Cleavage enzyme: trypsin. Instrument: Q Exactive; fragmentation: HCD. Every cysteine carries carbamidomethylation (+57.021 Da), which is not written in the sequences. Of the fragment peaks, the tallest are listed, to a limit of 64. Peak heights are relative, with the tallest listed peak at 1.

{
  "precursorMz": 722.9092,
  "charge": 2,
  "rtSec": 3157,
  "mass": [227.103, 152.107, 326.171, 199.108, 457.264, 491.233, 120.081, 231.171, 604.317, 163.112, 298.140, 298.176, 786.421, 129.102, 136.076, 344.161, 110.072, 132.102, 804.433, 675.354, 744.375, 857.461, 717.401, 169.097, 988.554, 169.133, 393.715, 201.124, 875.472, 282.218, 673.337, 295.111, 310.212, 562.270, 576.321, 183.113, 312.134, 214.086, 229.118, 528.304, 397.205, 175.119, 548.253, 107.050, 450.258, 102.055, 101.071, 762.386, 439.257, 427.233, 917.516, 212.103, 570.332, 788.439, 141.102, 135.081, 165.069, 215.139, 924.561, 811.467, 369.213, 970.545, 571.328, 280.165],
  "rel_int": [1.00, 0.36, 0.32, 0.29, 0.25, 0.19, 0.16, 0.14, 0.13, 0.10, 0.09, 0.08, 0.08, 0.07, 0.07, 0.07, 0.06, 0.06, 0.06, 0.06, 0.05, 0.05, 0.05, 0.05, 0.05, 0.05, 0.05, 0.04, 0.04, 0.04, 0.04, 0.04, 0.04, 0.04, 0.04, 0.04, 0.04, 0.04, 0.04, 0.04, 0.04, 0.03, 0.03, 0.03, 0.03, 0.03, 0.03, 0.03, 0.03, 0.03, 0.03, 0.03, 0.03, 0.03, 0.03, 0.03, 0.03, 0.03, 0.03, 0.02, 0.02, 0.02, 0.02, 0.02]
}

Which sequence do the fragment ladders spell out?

The neutral mass of the precursor (m/z 722.9092, 2+) is 1443.804 Da.

Here is the y series, read from the C-terminus and starting from water plus a proton (19.018):
y1 132.102: +113.084 = L/I
y2 231.171: +99.069 = V
y4 457.264: +226.093 = a gap that could be E + P
y5 528.304: +71.040 = A
Spacing between the final y ion and MH+: 916.51 = a gap, left open

From the N-terminus, the b series, with one proton (1.007) as its origin:
b2 295.111: +294.104 = a gap that could be F + M(+15.99), or M + Y
b? 491.233: +196.122 = a gap that could be P + V
b? 604.317: +113.084 = L/I
b? 717.401: +113.084 = L/I
b? 804.433: +87.032 = S
b? 917.516: +113.083 = L/I
b? 988.554: +71.038 = A

Combined: {294.104}{196.122}LLSLA{226.093}VL. These steps give only the mass of each gap. L is written for L/I.

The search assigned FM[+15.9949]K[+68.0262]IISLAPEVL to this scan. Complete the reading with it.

294.104 Da is FM[+15.9949], whose residues add up to 294.104.
196.122 Da is K[+68.0262], whose residues add up to 196.121.
226.093 Da is PE, whose residues add up to 226.095.
Peptide mass: 1443.805 Da (calculated).

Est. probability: 99%
Assigned peaks: 102.055 = imm(E), 120.081 = imm(F), 132.102 = y1, 231.171 = y2, 295.111 = b2, 298.140 = internal-APE, 326.171 = internal-PEV, 369.213 = internal-SLAP, 393.715 = b6-18(2+), 397.205 = internal-APEV, 427.233 = b3-64, 439.257 = y4-18, 450.258 = b7-18(2+), 457.264 = y4, 491.233 = b3, 528.304 = y5, 570.332 = internal-M[+15.9949]K[+68.0262]II, 576.321 = a4, 604.317 = b4, 717.401 = b5, 786.421 = b6-18, 804.433 = b6, 917.516 = b7, 924.561 = b8-64, 970.545 = b8-18, 988.554 = b8